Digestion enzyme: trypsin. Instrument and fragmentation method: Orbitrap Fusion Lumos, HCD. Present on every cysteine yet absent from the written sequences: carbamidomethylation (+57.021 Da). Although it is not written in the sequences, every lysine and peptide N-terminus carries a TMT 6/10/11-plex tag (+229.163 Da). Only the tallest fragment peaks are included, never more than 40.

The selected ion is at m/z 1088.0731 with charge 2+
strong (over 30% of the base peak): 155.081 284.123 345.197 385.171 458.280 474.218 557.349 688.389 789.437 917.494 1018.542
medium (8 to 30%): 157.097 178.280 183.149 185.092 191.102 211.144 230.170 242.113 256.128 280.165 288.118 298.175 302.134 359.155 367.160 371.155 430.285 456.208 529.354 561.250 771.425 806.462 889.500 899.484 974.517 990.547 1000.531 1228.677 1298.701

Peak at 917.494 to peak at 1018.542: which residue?
The observed gap, 101.048, agrees with the residue mass of threonine (T), 101.048.

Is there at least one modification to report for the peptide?
No, there is none to report.

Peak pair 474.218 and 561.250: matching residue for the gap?
The observed gap, 87.032, agrees with the residue mass of serine (S), 87.032.

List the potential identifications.
* DIVMTQTPLSLSVSPGETA 99%

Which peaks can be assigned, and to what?
  155.08 int PG
  157.10 int SP-CO
  183.15 int PL-CO
  185.09 int SP
  191.10 y2
  211.14 int PL
  230.17 intact tag
  242.11 int SPG
  280.17 int PLS-H2O
  284.12 int PGE
  288.12 int GET
  298.18 int PLS
  302.13 y3-H2O
  345.20 b1
  359.16 y4-H2O
  371.16 int SPGE
  385.17 int PGET
  430.29 a2
  456.21 y5-H2O
  458.28 b2
  474.22 y5
  529.35 a3
  557.35 b3
  561.25 y6
  688.39 b4
  771.43 b5-H2O
  789.44 b5
  889.50 a6
  899.48 b6-H2O
  917.49 b6
  990.55 a7
  1000.53 b7-H2O
  1018.54 b7
  1228.68 b9

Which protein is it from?
Ig-like domain-containing protein (A0A8C0SM52, Canis lupus), residues 1 to 19 (not unique: other genes encoding it, 8).